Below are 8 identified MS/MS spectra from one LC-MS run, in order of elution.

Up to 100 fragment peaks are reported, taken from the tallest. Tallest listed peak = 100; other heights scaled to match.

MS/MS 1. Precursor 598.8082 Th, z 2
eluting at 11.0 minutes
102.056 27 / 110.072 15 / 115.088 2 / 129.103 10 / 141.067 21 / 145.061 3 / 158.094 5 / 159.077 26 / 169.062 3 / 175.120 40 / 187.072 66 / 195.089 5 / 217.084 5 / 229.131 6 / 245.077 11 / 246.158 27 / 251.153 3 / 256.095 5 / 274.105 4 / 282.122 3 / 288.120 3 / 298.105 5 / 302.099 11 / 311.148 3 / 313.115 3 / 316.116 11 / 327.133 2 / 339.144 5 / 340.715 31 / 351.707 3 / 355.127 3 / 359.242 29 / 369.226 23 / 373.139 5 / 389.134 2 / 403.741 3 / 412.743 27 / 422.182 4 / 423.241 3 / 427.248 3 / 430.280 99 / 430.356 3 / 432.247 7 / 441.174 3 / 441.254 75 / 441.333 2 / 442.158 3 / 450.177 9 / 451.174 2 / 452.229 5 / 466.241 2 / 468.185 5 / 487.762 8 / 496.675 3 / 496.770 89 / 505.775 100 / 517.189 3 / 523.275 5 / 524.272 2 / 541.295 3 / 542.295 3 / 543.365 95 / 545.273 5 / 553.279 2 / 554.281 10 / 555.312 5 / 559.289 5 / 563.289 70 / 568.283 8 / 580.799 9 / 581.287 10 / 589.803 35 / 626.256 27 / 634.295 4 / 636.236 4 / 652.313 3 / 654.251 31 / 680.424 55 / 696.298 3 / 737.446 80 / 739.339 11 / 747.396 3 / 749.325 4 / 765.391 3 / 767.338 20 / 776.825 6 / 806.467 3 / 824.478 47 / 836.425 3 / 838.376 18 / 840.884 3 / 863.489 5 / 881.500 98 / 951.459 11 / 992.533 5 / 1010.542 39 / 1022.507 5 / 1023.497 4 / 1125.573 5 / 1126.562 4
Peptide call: ADEGSGHLALAR [0.99]
Elemental formula: C49H81N17O18 | Calculated monoisotopic mass: 1195.5945 Da | Stretches of unproven order: none
Identified fragments: {"505.775": "y10++", "430.280": "y4", "881.500": "y9", "543.365": "y5", "496.770": "y10-H2O++", "737.446": "y7", "441.254": "y9++", "563.289": "y11++", "187.072": "b2", "680.424": "y6", "824.478": "y8", "175.120": "y1", "1010.542": "y10", "589.803": "precursor-H2O++", "654.251": "b7", "340.715": "y6++", "359.242": "y3", "102.056": "imm. E", "246.158": "y2", "412.743": "y8++", "626.256": "a7", "159.077": "a2", "369.226": "y7++", "767.338": "b8", "838.376": "b9", "110.072": "imm. H", "245.077": "int DE", "302.099": "int DEG", "739.339": "a8", "951.459": "b10", "316.116": "b3", "554.281": "y11-H2O++", "432.247": "y9-H2O++", "229.131": "y2-NH3", "1125.573": "y11", "217.084": "int DE-CO", "373.139": "b4", "158.094": "y1-NH3", "992.533": "y10-H2O", "863.489": "y9-H2O", "195.089": "int GH", "298.105": "b3-H2O", "256.095": "int EGS-H2O", "339.144": "int GSGH", "274.105": "int EGS", "749.325": "b8-H2O", "636.236": "b7-H2O", "169.062": "b2-H2O", "442.158": "b5-H2O", "403.741": "y8-H2O++", "806.467": "y8-H2O", "517.189": "b6", "282.122": "int SGH", "251.153": "int HL", "288.120": "a3", "355.127": "b4-H2O", "145.061": "int GS", "389.134": "int DEGS"}

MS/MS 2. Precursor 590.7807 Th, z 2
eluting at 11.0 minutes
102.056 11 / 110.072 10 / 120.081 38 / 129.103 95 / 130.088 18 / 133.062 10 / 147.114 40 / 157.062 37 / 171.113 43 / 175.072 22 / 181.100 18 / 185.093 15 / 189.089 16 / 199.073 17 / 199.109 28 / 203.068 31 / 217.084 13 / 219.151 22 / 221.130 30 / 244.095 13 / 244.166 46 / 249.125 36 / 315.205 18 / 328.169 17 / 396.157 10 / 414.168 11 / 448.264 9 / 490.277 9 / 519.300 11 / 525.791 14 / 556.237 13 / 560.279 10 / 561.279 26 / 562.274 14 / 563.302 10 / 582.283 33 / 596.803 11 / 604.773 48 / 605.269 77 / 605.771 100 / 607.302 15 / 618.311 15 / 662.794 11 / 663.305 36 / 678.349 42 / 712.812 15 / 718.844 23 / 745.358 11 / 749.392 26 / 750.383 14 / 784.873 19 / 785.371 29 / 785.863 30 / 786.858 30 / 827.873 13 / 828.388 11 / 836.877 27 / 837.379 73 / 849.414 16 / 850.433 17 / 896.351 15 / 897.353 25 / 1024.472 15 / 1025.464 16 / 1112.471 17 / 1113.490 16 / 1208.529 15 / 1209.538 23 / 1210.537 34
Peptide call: ESNTAAEYAPK [0.99]
Elemental formula: C50H77N13O20 | Calculated monoisotopic mass: 1179.5408 Da | Stretches of unproven order: E1-S2, E7-Y8
Identified fragments: {"129.103": "y1-H2O", "244.166": "y2", "678.349": "y6", "147.114": "y1", "749.392": "y7", "130.088": "y1-NH3", "315.205": "y3", "850.433": "y8", "199.073": "b2-H2O", "189.089": "a2", "607.302": "y5", "556.237": "b6-H2O", "217.084": "b2", "102.056": "a1", "414.168": "b4-H2O"}

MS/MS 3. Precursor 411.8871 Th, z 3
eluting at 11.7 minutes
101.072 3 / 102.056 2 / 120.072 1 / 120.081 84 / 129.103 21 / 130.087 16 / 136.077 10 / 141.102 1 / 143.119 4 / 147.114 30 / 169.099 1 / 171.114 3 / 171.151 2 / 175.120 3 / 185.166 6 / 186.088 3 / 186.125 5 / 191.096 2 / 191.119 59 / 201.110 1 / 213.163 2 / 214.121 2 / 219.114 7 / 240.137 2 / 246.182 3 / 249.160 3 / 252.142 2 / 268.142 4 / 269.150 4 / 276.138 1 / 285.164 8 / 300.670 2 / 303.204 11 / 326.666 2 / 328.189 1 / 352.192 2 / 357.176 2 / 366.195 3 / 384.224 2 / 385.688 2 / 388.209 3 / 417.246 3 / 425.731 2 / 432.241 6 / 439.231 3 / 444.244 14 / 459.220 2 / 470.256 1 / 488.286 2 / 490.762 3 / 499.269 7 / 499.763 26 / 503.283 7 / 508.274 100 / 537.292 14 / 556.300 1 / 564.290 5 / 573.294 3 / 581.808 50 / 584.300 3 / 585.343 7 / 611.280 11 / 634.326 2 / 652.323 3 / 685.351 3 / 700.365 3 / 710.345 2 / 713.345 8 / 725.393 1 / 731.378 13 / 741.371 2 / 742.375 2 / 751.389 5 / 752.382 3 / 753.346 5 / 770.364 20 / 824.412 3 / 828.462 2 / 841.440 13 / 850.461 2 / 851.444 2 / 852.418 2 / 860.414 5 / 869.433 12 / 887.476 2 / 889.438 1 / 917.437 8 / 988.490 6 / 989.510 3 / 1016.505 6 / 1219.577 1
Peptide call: AFQRPMAEGVK [0.99]
Elemental formula: C54H88N16O15S | Calculated monoisotopic mass: 1232.6336 Da | Stretches of unproven order: A7-E8
Identified fragments: {"508.274": "y9++", "120.081": "imm. F", "191.119": "a2", "581.808": "y10++", "147.114": "y1", "499.763": "y9-NH3++", "129.103": "y1-H2O", "130.087": "y1-NH3", "444.244": "y8++", "303.204": "y3", "503.283": "y5", "219.114": "b2", "499.269": "y9-H2O++", "388.209": "y10+++", "366.195": "y7++", "101.072": "imm. Q", "246.182": "y2", "573.294": "y10-NH3++", "357.176": "int AEGV", "300.670": "b5++", "634.326": "y6", "102.056": "imm. E", "252.142": "b4++", "887.476": "y8"}

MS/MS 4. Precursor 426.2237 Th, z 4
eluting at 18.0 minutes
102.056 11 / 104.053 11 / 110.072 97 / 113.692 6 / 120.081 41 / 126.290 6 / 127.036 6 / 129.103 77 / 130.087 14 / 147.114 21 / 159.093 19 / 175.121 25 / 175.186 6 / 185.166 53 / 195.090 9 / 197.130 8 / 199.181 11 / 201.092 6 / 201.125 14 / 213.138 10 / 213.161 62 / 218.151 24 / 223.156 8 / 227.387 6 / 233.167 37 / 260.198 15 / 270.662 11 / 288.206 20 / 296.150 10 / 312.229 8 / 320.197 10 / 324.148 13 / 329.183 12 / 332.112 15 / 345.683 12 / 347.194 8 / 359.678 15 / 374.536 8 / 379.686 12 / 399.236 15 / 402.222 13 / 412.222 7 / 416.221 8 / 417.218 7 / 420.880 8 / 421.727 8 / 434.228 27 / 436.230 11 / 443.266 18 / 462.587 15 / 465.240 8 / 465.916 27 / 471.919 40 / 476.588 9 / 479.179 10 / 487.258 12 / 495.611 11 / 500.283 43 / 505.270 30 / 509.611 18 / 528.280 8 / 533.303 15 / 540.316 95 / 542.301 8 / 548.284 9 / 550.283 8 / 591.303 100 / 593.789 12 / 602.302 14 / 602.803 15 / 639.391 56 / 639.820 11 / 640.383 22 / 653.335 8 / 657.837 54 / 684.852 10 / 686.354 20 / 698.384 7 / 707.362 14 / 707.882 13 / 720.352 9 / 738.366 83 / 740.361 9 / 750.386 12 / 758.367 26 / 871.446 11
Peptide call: HWKEHLLSMDHLR [0.99]
Elemental formula: C76H116N24O19S | Calculated monoisotopic mass: 1700.8569 Da | Stretches of unproven order: H1-W2, K3-E4, S8-D10
Identified fragments: {"110.072": "imm. H", "434.228": "b3-H2O", "758.367": "y6", "175.121": "y1", "288.206": "y2", "159.093": "imm. W", "359.678": "b5++", "324.148": "b2", "379.686": "y6++", "104.053": "imm. M", "436.230": "y7++", "102.056": "imm. E", "871.446": "y7", "296.150": "a2", "213.138": "y3++", "740.361": "y6-H2O", "374.536": "y9+++", "421.727": "precursor-H2O++++", "416.221": "b6++"}

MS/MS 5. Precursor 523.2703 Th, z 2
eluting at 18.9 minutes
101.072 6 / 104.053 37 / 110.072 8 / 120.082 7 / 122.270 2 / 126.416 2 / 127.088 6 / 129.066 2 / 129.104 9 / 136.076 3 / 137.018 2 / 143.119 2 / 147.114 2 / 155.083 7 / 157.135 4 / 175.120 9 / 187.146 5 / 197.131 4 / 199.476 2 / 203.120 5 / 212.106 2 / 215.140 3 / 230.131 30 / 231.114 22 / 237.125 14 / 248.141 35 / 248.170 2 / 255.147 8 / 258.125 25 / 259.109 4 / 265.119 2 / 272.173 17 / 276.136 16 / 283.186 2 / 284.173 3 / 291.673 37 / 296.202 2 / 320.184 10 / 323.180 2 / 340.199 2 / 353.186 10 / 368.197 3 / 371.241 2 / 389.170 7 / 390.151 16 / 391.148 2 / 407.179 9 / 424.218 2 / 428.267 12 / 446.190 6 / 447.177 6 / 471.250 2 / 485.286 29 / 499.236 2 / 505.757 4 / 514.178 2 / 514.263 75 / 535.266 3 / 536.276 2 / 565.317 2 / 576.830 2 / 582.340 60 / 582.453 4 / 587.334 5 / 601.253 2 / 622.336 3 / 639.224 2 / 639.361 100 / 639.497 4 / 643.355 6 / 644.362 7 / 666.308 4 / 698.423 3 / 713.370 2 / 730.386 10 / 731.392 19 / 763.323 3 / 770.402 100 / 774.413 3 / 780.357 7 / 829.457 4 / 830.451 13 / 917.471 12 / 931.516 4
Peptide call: QFMGPGGVPR [0.99]
Elemental formula: C46H72N14O12S | Calculated monoisotopic mass: 1044.5175 Da | Stretches of unproven order: none
Identified fragments: {"639.361": "y7", "770.402": "y8", "514.263": "precursor-H2O++", "582.340": "y6", "291.673": "y6++", "104.053": "imm. M", "248.141": "a2", "485.286": "y5", "258.125": "b2-H2O", "272.173": "y2", "390.151": "b3-NH3", "276.136": "b2", "917.471": "y9", "428.267": "y4", "320.184": "y7++", "407.179": "b3", "175.120": "y1", "255.147": "y2-NH3", "120.082": "imm. F", "389.170": "b3-H2O", "155.083": "int GP", "101.072": "a1", "127.088": "int GP-CO", "446.190": "b4-H2O", "447.177": "b4-NH3", "259.109": "b2-NH3", "197.131": "int VP", "622.336": "y7-NH3", "565.317": "y6-NH3", "601.253": "b6-NH3", "371.241": "y3", "212.106": "int GPG"}

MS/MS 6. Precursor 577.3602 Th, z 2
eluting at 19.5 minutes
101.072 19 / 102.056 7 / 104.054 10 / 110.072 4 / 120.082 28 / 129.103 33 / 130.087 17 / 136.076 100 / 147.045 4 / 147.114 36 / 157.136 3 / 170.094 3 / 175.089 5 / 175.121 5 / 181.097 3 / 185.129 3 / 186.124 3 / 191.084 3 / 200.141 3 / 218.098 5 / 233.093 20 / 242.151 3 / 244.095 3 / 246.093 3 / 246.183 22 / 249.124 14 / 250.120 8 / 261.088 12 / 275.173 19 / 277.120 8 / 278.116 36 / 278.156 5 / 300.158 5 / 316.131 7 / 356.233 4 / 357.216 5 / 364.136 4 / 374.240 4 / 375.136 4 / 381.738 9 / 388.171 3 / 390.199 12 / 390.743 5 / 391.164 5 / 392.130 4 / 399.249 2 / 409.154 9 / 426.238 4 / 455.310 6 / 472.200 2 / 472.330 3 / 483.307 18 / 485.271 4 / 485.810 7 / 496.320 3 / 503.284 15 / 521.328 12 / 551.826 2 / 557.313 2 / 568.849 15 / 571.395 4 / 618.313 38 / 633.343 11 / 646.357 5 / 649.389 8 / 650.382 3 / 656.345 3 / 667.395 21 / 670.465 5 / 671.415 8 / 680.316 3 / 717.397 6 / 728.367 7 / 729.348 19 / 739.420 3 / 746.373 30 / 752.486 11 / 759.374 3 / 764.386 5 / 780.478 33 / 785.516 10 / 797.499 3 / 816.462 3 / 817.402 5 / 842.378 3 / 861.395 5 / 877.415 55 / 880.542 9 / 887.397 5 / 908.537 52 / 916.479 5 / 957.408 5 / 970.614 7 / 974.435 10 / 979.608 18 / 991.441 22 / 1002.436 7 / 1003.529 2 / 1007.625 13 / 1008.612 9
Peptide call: RVNIPSLQVK [0.99]
Elemental formula: C51H92N16O14 | Calculated monoisotopic mass: 1152.6979 Da | Stretches of unproven order: R1-I4, P5-S6
Identified fragments: {"908.537": "b8", "147.114": "y1", "780.478": "b7", "129.103": "y1-H2O", "246.183": "y2", "667.395": "b6", "101.072": "imm. Q", "483.307": "b4", "979.608": "y9-H2O", "130.087": "y1-NH3", "568.849": "precursor-NH3++", "752.486": "a7", "880.542": "a8", "381.738": "b7-H2O++", "649.389": "b6-H2O", "671.415": "y6", "455.310": "a4", "357.216": "y3-NH3", "390.743": "b7++", "356.233": "y3-H2O", "426.238": "int PSLQ", "374.240": "y3"}
Likely also present: YNMQDLDGAK/2 at m/z 577.76, with y3 275.173, b2 278.116, y4 390.199, b3 409.154, y5 503.284, y6 618.313, y7 746.373, y8 877.415

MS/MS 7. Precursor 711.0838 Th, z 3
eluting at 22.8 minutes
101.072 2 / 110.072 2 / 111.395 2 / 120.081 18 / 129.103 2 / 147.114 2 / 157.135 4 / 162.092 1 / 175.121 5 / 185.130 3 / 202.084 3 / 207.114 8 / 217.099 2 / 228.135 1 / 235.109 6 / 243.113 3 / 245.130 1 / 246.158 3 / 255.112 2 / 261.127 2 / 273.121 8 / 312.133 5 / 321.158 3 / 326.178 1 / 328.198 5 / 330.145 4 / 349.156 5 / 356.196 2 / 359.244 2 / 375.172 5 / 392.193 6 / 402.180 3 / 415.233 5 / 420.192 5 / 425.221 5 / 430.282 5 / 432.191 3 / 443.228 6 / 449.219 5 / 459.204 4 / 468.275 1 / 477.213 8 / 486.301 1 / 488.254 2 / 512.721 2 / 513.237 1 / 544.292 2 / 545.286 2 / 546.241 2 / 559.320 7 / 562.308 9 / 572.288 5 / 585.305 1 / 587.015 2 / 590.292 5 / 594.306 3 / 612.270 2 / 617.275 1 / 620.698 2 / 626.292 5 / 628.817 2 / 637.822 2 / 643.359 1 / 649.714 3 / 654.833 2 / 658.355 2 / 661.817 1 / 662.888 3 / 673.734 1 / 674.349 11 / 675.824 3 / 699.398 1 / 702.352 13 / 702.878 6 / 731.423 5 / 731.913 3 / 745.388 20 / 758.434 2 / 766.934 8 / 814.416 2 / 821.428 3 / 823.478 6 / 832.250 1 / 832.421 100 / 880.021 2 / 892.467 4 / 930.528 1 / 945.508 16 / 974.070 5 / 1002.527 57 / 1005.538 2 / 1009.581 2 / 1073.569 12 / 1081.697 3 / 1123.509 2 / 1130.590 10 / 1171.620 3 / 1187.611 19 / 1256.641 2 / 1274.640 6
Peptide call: LASTLIAHNEPLLRPAVSTK [0.90]
Elemental formula: C95H163N27O28 | Calculated monoisotopic mass: 2130.2161 Da | Stretches of unproven order: N9-T19
Identified fragments: {"1130.590": "b11-NH3", "766.934": "y14++", "823.478": "y15++", "974.070": "y18++", "731.423": "y13++", "157.135": "a2", "649.714": "y18+++", "185.130": "b2", "662.888": "y12++", "880.021": "y16++", "129.103": "y1-H2O", "1009.581": "y19++", "147.114": "y1", "620.698": "y17+++", "110.072": "imm. H", "486.301": "b5"}

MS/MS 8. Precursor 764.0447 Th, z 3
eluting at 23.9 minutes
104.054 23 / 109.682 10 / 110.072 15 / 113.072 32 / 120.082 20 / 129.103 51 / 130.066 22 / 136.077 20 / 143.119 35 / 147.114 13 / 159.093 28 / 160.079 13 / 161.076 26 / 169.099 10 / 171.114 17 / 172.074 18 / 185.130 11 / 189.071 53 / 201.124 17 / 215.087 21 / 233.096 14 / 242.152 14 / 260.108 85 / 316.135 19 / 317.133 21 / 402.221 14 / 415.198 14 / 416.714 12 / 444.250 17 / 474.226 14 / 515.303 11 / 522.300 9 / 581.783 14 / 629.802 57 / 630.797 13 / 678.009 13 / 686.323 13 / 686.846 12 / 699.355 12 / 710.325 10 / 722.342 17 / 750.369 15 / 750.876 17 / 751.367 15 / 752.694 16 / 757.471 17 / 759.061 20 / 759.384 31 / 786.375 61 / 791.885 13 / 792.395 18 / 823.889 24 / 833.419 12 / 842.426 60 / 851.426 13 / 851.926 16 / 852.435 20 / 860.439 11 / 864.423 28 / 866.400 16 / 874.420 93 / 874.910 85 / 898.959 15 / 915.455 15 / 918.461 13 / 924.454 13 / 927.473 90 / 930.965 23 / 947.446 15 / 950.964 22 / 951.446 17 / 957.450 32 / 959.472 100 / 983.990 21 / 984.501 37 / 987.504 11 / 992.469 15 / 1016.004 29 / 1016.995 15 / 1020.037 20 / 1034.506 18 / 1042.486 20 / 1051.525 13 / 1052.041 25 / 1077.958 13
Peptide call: GMALGITM(+15.99)QLPVDDRHNYSR [0.99]
Elemental formula: C96H156N30O31S2 | Calculated monoisotopic mass: 2289.0994 Da | Stretches of unproven order: G1-M2, Q9-L10, P11-D13, R15-R20
Identified fragments: {"959.472": "y16++", "874.420": "y14++", "927.473": "y16-CH4SO++", "260.108": "b3", "629.802": "y10++", "189.071": "b2", "1016.004": "y17++", "161.076": "a2", "823.889": "y13++", "930.965": "y15++", "104.054": "imm. M", "950.964": "y16-NH3++", "136.077": "imm. Y", "750.876": "y12++ 13C", "947.446": "y7", "898.959": "y15-CH4SO++", "110.072": "imm. H", "750.369": "y12++", "474.226": "y7++", "242.152": "int ALG", "924.454": "b17-H2O++", "1051.525": "y18++", "416.714": "y6++"}

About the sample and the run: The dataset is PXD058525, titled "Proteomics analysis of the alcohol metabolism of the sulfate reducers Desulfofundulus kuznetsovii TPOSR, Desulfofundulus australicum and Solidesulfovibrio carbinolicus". Conditions of this sample: material: cells; genotype: wild type; treatment: electron donor: ethanol; dose: 20 mM; medium: sulfate basal medium with cobalt and vitamin B12; time: mid-exponential phase. Peptides were produced with trypsin as the protease. Acquisition details: instrument Orbitrap Exploris 480, fragmentation HCD.